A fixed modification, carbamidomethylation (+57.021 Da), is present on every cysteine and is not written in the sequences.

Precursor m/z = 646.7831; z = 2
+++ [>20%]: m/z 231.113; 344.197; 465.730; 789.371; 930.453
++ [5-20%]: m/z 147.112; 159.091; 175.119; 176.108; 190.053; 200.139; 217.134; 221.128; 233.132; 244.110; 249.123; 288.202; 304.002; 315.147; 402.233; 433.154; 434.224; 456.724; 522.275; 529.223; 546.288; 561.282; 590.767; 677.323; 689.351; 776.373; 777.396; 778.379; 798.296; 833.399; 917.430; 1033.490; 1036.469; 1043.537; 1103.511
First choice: [+42.0106]-M[+15.9949]WGAPDESSVR
Probability: 0.99
Formula: C54H81N15O20S
Monoisotopic mass: 1291.5503 Da
Explained intensity: 15%
Backbone bonds with an ion: 5 of 10
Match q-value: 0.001
Protein match: Kinesin-like protein KIF21A (KIF21A, A0AAA9S5G5)
Organism: Bos taurus
Order not shown by the fragments: P5-V10
Matched peaks:
immonium W 159.091
y1 175.119
b1 190.053
b3 433.154
y7 789.371
y9 917.430
y10 1103.511
Likely interfering peptide: FTLPGSGTEGPTK, 2+, precursor 646.33. Ions: y1 147.112, b2 249.123, y4 402.233, y8 776.373, y9 833.399, y10 930.453, y11 1043.537

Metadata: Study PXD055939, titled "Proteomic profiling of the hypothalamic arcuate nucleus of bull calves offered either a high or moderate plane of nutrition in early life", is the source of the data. This sample is of Bos taurus origin. Sample details: material: hypothalamic arcuate nucleus. Protein cleavage by trypsin. Fragmentation was carried out by HCD, with Q Exactive HF as the instrument.